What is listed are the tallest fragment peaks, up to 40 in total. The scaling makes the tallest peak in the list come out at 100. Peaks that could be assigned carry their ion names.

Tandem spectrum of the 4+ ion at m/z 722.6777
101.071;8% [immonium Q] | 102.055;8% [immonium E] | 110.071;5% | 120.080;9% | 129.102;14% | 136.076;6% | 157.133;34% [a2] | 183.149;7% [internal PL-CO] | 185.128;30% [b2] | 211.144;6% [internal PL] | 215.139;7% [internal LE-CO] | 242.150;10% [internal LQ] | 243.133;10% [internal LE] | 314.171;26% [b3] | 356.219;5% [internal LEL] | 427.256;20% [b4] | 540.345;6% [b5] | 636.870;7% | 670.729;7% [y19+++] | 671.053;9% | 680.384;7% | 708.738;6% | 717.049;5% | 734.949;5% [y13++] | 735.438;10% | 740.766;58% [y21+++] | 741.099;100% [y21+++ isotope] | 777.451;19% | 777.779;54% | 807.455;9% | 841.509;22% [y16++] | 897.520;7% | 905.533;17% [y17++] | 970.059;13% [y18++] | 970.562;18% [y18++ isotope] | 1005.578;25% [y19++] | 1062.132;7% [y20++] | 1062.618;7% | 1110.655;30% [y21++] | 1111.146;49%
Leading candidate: ALELLQPLAEQGGVVGKEAKELIGRLR [0.90]
Modified residues: none
Cleavages seen: 11 of 26
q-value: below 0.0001
Protein's organism: Akkermansia muciniphila

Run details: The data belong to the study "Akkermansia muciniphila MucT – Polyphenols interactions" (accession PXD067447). Species: Akkermansia muciniphila ATCC BAA-835. Recorded for this sample: strain: MucT (ATCC BAA-835); material: cells; medium: basal medium; treatment: vehicle control; time: 21 h. The proteins underwent trypsin digestion. MS/MS on Orbitrap Exploris 480, fragmentation by HCD.